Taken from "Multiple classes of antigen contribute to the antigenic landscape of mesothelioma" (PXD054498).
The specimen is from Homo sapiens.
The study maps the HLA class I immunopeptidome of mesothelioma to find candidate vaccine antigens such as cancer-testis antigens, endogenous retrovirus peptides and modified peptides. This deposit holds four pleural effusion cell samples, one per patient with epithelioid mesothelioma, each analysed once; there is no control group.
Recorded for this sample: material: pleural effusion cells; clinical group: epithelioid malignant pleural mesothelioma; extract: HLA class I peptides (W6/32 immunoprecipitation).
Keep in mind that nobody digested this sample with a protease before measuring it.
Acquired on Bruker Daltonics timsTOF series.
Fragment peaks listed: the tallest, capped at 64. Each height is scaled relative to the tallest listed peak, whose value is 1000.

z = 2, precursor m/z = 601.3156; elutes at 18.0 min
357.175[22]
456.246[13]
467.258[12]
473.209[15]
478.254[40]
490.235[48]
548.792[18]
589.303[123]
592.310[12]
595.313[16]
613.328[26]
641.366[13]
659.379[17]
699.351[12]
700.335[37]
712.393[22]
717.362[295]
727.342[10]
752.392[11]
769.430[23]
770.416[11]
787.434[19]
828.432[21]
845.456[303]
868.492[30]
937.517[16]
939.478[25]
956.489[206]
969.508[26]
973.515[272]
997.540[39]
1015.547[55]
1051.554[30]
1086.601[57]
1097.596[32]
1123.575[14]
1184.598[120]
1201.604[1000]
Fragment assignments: y3 490.235, y4 589.303, y5 717.362, y6 845.456, y7 973.515, y8 1086.601, b3 357.175, b5 613.328, b6 712.393, b7 868.492, b8 997.540, y3-NH3 473.209, y5-H2O 699.351, y5-NH3 700.335, y6-NH3 828.432, y7-NH3 956.489, y7-H2O++ 478.254, b4-H2O 467.258, b5-H2O 595.313, parent-H2O++ 592.310
Top candidate: DIQKQVREW (near certain)
Calculated monoisotopic mass: 1200.6251 Da
Mass error: -7.0 ppm
Intensity explained: 53%
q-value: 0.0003
Measured neutral mass: 1200.617 Da